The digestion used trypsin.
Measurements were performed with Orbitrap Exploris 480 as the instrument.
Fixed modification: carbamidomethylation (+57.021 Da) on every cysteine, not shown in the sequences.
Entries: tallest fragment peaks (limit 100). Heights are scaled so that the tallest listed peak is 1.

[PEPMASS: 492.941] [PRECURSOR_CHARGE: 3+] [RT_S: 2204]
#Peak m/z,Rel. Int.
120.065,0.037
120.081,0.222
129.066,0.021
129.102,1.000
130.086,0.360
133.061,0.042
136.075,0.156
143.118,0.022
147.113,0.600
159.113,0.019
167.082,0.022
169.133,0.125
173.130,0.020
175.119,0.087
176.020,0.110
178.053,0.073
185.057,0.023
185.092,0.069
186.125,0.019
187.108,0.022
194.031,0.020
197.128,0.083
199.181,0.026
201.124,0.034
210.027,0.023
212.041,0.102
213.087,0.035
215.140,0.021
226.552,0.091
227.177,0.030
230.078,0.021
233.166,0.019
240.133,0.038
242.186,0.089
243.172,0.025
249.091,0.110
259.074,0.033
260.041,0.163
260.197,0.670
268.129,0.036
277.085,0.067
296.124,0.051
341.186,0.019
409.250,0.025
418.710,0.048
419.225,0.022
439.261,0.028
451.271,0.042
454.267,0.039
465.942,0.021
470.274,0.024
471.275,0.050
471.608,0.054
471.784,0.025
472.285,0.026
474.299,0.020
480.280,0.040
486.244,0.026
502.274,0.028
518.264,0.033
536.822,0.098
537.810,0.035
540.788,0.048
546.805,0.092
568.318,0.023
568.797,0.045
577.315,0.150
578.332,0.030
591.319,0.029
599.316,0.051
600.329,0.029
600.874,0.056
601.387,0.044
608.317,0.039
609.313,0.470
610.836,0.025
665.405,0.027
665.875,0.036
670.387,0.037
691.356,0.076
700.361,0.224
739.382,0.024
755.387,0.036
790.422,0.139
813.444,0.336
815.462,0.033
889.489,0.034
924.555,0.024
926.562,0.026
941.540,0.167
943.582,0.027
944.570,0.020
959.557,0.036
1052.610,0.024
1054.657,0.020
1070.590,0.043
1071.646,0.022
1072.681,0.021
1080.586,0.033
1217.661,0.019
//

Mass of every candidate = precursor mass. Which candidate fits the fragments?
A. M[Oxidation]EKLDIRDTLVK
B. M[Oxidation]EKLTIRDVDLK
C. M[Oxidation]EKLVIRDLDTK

Pick B, M[Oxidation]EKLTIRDVDLK.

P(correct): 0.99
Labelled peaks:
| m/z | ion |
|---|---|
| 129.102 | y1-H2O |
| 130.086 | y1-NH3 |
| 147.113 | y1 |
| 213.087 | b2-CH4SO |
| 242.186 | y2-H2O |
| 243.172 | y2-NH3 |
| 249.091 | a2 |
| 259.074 | b2-H2O |
| 260.197 | y2 |
| 277.085 | b2 |
| 454.267 | b4-CH4SO |
| 471.275 | y8-H2O^2 |
| 471.608 | prec-CH4SO^3 |
| 480.280 | y8^2 |
| 518.264 | b4 |
| 536.822 | y9^2 |
| 600.874 | y10^2 |
| 609.313 | b10^2 |
| 941.540 | y8-H2O |
| 959.557 | y8 |